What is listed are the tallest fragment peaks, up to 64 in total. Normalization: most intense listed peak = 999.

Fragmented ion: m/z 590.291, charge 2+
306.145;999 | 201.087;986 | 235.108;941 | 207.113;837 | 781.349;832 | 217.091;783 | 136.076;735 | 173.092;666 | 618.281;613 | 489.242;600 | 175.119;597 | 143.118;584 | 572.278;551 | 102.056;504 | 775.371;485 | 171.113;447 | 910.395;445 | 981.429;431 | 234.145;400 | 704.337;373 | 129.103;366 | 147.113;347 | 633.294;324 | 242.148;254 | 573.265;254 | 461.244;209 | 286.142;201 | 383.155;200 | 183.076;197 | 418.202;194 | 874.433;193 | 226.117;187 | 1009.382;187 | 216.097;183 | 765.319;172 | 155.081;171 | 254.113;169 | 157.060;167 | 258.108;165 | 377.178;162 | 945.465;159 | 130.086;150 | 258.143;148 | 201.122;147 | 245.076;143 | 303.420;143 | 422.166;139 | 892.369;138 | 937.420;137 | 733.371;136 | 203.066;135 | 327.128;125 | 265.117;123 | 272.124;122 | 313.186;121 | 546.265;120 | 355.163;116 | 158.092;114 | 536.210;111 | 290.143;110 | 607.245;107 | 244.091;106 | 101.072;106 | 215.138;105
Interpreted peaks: 147.11 = y1; 489.24 = y4; 546.27 = y5; 633.29 = y6; 704.34 = y7; 775.37 = y8; 874.43 = y9; 945.47 = y10; 235.11 = b2; 306.15 = b3; 129.10 = y1-H2O; 130.09 = y1-NH3; 207.11 = a2; 216.10 = int. ASG; 242.15 = int. AVA; 313.19 = int. AVAA; 136.08 = imm. Y
Proposed peptide: AYAVAASGNNNK
Probability correct: 99%
PTMs: none; Formula: C49H78N16O18; Neutral mass: 1178.567 Da; Order taken from the database: A1-Y2

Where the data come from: Digested with trypsin. Acquired with HCD fragmentation.